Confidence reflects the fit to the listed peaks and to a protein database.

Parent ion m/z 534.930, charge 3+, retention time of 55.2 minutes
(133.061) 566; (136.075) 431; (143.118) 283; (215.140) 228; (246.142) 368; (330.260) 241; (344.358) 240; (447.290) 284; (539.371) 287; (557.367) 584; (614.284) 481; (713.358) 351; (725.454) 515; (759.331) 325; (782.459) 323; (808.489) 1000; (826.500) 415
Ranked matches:
- QEGIEYGLVGSHDAK, probability 0.60
Matched peaks: 136.075 Imm-Y | 614.284 y6 | 713.358 y7 | 759.331 b7-18

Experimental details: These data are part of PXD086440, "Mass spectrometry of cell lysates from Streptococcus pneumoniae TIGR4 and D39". The study's record names Streptococcus pneumoniae TIGR4 and Streptococcus pneumoniae D39. Protease for the digest: trypsin. These spectra were measured on Q Exactive HF.